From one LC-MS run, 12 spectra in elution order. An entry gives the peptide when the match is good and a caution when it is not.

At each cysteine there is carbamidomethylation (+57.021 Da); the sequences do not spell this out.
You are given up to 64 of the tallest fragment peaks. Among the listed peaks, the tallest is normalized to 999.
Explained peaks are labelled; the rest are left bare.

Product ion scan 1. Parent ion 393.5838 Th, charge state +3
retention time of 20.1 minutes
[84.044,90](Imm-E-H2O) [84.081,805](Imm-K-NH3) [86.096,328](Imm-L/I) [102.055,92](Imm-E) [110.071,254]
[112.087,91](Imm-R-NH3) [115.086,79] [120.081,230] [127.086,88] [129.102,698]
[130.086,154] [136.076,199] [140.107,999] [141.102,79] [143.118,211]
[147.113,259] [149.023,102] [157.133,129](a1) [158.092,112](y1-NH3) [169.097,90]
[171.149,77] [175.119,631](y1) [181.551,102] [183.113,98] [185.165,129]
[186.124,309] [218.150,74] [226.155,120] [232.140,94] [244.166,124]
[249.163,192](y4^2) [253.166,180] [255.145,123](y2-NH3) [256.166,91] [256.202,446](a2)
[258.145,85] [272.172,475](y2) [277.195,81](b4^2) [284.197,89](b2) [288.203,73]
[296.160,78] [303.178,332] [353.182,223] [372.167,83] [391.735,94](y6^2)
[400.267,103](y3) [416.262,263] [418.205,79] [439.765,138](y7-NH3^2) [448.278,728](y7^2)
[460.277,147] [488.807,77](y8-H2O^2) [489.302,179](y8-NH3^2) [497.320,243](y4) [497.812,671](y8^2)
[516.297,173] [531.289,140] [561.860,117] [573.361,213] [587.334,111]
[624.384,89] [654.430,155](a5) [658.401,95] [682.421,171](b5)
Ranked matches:
1. K[Propionyl]VIREPKPR	0.80
2. [Propionyl]-KVIREPKPR	0.05
Taxon: Homo sapiens

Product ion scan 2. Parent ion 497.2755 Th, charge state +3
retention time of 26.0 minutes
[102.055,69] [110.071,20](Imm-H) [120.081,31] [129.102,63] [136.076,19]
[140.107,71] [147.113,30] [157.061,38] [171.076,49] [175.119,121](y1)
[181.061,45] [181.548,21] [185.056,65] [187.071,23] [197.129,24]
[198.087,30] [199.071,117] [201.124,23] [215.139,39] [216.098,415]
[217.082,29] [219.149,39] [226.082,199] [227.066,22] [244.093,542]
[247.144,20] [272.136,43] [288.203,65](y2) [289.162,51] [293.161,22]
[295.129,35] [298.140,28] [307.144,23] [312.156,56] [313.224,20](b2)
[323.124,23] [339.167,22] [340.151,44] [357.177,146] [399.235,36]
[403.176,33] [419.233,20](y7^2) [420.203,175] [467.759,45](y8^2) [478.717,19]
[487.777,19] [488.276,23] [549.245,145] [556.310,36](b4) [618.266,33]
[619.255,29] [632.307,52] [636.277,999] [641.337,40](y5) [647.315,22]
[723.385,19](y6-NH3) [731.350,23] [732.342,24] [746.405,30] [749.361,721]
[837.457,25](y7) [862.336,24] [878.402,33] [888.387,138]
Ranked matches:
1. K[Propionyl]KQDPPVTHDLR	0.25
2. KK[Propionyl]QDPPVTHDLR	0.15

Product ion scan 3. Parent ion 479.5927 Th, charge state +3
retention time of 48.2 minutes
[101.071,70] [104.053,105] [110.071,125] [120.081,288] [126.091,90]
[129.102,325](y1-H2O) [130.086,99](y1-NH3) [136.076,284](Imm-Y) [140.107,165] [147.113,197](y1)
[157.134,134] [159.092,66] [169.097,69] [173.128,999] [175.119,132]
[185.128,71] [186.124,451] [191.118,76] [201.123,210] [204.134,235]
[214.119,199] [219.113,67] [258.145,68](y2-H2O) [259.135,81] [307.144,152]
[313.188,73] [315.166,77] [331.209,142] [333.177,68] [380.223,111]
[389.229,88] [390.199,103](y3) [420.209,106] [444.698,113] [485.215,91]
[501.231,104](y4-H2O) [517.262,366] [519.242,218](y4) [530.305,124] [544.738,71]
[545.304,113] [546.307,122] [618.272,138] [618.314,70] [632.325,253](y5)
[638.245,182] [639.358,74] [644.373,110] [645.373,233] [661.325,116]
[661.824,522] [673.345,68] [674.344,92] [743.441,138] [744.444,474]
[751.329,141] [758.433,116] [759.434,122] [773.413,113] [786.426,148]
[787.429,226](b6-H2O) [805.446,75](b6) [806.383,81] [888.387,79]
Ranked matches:
1. LKK[Propionyl]DTYIENEK	0.25
2. LK[Propionyl]KDTYIENEK	0.15

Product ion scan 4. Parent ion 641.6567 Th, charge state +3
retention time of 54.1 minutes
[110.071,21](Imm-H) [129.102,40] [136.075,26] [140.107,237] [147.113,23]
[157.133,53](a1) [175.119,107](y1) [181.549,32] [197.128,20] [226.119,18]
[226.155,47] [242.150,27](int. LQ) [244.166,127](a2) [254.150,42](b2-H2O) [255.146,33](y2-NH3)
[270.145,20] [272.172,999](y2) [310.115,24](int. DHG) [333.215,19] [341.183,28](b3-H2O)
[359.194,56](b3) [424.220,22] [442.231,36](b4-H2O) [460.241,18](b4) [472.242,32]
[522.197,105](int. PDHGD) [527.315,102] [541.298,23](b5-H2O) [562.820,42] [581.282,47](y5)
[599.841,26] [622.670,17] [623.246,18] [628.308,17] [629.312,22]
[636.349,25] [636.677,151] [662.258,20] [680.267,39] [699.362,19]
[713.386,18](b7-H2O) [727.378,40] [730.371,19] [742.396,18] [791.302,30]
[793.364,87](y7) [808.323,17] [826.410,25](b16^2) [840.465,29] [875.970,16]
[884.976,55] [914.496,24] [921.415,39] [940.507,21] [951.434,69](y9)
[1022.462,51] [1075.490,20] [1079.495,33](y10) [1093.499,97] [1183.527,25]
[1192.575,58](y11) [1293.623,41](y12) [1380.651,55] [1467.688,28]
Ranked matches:
1. K[Propionyl]SSTVATLQGTPDHGDPR	0.85
Formula: C80H131N25O30
Mass error: -0.6 ppm
Intensity explained: 56%
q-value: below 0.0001
Taxon: Homo sapiens

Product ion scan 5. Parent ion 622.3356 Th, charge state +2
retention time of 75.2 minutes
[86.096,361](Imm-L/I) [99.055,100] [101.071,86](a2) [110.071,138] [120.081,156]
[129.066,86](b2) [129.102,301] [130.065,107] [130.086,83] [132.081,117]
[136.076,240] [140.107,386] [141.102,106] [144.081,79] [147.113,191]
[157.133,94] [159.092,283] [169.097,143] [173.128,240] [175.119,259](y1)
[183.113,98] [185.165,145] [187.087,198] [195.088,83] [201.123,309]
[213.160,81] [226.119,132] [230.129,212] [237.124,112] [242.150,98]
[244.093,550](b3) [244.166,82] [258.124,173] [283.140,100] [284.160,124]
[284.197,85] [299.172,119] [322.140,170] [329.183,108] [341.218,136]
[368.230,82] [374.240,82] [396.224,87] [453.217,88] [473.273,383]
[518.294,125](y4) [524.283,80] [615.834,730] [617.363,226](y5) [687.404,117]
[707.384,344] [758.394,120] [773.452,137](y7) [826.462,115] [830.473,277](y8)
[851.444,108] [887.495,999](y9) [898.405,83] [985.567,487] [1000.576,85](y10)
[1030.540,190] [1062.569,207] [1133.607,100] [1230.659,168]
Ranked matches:
1. AGN[Deamidated]LGGGVVTIER	0.98
Formula: C52H90N16O19
Mass error: -0.1 ppm
Intensity explained: 26%
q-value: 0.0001
Taxon: Homo sapiens

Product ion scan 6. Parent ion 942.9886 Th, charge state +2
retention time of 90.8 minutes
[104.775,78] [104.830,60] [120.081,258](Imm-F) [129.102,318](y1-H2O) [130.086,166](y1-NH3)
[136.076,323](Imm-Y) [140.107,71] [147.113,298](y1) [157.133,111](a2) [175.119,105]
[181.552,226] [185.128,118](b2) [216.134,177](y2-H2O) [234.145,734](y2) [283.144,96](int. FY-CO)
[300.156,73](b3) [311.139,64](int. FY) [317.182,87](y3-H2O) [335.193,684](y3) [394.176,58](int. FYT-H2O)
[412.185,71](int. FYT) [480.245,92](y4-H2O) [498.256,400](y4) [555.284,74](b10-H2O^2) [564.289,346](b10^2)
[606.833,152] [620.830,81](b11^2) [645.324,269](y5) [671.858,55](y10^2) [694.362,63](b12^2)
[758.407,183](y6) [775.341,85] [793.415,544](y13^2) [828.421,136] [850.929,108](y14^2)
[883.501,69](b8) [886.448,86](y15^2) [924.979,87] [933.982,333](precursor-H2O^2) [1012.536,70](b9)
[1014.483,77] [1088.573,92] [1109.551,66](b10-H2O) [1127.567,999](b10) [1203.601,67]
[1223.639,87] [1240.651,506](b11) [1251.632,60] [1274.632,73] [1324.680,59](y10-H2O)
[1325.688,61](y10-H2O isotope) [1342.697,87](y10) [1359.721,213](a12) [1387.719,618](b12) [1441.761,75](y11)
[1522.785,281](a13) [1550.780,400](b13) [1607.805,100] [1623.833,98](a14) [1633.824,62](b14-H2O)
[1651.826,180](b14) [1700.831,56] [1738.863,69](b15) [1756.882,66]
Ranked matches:
1. IADGSVK[Propionyl]REDIFYTSK	0.90
Formula: C84H133N21O28
Mass error: -0.1 ppm
Intensity explained: 86%
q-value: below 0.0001

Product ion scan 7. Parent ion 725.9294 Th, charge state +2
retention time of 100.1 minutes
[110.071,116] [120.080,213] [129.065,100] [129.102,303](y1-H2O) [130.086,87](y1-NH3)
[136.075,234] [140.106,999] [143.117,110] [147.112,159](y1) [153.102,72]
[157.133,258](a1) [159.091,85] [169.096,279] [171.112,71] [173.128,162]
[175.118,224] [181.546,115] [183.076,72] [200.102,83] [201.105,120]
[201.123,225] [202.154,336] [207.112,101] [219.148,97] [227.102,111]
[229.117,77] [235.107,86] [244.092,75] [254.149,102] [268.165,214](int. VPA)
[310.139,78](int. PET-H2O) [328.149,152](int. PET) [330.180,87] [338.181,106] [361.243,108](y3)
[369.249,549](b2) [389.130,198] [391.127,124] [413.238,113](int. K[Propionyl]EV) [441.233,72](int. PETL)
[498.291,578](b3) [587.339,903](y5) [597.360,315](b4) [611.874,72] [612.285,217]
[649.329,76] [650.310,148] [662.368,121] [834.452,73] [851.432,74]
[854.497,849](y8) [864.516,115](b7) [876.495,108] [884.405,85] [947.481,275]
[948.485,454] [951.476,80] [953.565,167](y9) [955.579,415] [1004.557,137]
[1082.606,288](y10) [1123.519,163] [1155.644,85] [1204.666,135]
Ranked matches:
1. K[Propionyl]K[Propionyl]EVPAVPETLK	0.90
Formula: C67H115N15O20
Mass error: -0.0 ppm
Intensity explained: 41%
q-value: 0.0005
Taxon: Homo sapiens

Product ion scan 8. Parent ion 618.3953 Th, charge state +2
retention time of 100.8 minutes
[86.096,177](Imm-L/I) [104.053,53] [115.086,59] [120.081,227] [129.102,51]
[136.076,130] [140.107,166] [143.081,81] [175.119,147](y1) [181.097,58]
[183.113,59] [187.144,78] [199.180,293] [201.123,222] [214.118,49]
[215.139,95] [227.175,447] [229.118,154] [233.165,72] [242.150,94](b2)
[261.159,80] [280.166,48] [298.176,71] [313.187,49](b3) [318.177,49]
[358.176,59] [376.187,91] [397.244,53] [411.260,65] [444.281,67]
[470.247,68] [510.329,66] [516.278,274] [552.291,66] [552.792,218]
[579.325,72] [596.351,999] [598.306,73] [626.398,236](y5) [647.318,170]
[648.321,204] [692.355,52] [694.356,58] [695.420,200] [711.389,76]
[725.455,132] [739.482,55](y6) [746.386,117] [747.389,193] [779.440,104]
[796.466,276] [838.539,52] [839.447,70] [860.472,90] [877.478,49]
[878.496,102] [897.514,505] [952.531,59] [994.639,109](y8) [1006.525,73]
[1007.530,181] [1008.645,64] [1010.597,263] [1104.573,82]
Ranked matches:
1. IQAK[Propionyl]IPGLK[Propionyl]R	0.40

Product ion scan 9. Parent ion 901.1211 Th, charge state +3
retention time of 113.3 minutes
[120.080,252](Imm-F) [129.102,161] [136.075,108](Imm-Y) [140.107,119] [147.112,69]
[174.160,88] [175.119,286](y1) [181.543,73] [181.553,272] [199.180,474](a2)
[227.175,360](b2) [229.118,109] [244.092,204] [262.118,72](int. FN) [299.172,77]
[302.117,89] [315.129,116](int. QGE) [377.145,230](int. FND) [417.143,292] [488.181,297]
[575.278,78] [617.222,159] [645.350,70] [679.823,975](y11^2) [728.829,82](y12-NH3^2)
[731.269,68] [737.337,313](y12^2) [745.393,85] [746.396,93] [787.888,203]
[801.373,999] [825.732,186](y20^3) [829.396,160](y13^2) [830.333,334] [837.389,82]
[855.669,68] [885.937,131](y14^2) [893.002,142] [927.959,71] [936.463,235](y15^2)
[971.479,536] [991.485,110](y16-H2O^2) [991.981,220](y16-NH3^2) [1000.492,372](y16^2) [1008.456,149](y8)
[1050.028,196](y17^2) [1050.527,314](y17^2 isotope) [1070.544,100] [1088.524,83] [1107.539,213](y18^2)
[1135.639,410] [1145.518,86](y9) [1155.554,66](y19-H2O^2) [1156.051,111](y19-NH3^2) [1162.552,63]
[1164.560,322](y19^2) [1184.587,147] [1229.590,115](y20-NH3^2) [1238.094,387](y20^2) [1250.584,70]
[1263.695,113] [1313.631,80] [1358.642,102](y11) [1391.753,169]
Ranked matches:
1. LLFNDVQTLK[Propionyl]DGRHPQGEQMYR	0.90
Formula: C118H185N35O36S
Mass error: -1.0 ppm
Intensity explained: 53%
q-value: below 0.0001
Taxon: Homo sapiens

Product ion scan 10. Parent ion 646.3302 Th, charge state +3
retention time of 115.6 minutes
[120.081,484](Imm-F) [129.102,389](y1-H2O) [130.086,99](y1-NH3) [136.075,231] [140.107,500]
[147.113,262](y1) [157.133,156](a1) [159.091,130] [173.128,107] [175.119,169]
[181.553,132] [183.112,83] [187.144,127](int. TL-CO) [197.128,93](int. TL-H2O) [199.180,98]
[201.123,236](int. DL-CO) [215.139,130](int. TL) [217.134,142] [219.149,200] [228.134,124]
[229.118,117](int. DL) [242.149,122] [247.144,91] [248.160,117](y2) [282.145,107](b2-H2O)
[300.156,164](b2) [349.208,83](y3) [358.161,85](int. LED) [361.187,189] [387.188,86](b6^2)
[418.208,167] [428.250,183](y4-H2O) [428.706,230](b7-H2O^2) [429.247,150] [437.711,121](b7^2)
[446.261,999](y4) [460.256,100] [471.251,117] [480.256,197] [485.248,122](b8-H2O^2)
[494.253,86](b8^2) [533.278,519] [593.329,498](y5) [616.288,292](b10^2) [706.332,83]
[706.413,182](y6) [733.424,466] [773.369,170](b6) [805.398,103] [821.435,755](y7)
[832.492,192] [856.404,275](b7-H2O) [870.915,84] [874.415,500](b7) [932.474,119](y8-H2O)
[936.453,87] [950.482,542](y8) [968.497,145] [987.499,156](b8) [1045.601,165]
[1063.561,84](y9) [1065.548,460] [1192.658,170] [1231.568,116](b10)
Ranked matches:
1. K[Propionyl]DEKTDTLEDLFPTTK	0.70
2. [Propionyl]-KDEKTDTLEDLFPTTK	0.20
Taxon: Homo sapiens

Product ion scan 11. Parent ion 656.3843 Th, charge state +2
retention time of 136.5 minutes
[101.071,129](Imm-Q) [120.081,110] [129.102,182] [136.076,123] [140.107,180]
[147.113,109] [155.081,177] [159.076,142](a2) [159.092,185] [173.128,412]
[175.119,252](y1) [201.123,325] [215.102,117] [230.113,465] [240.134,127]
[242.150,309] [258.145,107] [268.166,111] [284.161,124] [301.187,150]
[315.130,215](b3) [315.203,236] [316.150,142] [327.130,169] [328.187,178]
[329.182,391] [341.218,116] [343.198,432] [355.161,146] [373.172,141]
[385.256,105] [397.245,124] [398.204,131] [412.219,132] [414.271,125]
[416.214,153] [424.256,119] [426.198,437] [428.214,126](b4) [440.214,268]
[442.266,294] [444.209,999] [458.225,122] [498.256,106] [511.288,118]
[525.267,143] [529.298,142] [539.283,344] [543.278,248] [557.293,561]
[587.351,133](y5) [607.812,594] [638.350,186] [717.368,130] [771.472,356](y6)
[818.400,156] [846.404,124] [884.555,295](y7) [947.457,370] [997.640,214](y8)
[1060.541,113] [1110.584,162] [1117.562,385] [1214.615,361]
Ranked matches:
1. DAQLIK[Propionyl]ELGLR	0.40

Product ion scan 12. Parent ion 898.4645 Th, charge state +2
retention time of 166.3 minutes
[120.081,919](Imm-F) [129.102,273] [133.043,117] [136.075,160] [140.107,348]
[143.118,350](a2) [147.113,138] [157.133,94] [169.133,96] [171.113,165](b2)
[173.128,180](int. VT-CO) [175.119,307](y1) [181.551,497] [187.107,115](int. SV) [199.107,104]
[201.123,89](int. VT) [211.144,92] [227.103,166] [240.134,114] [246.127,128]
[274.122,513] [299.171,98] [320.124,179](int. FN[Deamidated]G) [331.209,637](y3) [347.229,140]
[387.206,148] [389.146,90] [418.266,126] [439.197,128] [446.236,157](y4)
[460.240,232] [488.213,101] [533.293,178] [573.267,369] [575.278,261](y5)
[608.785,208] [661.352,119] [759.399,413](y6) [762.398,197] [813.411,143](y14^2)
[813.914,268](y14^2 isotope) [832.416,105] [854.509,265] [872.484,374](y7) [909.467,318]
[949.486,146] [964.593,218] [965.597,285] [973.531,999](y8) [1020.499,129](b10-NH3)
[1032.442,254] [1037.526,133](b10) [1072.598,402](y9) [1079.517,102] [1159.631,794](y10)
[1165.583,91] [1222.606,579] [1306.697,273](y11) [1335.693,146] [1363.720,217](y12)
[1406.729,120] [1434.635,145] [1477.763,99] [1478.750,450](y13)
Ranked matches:
1. GIFN[Deamidated]GFSVTLK[Propionyl]EDGVR	0.90
Formula: C81H126N20O26
Mass error: -0.4 ppm
Intensity explained: 50%
Taxon: Homo sapiens

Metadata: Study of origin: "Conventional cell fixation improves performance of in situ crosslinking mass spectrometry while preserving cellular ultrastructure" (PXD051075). The study's record names Escherichia coli and Homo sapiens. The sample: strain: A549; material: cells; treatment: 4% formaldehyde fixation; dose: 1 mM labeling reagent; time: 30 min labeling; medium: Ham's F-12K with 10% FBS. Proteins were digested with trypsin. Acquired on Orbitrap Eclipse with HCD.